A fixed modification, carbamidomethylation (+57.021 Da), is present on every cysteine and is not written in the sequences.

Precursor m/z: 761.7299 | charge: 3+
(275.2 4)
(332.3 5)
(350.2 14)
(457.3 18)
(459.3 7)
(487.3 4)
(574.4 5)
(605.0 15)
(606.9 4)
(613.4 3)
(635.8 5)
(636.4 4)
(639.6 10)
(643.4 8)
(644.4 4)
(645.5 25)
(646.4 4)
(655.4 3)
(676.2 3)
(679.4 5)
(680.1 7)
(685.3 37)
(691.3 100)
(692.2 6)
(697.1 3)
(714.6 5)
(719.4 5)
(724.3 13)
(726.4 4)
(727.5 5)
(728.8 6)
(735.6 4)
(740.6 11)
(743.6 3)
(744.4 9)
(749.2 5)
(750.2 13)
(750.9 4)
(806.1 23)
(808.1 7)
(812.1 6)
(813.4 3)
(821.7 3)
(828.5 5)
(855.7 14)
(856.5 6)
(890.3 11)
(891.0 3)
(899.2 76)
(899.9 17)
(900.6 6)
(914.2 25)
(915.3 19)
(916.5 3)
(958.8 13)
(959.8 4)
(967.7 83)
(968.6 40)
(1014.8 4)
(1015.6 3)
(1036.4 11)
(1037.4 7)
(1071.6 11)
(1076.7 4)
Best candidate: IVHHSVMSALHGVSGKGEPANR
Estimated probability: 99%
Other candidates: none
Theoretical neutral mass: 2282.1702 Da | Error: -1.0 ppm | Intensity explained: 64% | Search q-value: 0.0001 | Species: Trypanosoma brucei | Order taken from the database: A9-L10, G12-V13, G15-K16, G17-E18, P19-R22
Labelled peaks:
  691.3 y20 3+
  967.7 y19 2+
  899.2 y18 2+
  685.3 b13 2+
  914.2 b18 2+
  645.5 y19 3+
  806.1 y16 2+
  457.3 y4
  605.0 y12 2+
  350.2 b3
  855.7 y17 2+
  724.3 y21 3+
  1071.6 y11
  740.6 y15 2+
  1036.4 y20 2+
  643.4 y6
  828.5 y8
  574.4 b5
  644.4 y6 isotope
  487.3 b4
  606.9 b11 2+
  655.4 b6-H2O
  697.1 y14 2+

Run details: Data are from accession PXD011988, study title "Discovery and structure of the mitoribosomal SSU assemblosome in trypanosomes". Derived from Trypanosoma brucei brucei TREU927. Recorded for this sample: strain: TREU927; material: affinity-purified mitoribosomal small subunit assembly intermediate. The proteins were cleaved with trypsin. Instrument = LTQ Orbitrap Elite. Low-resolution MS/MS; allow 0.5 m/z on fragment masses.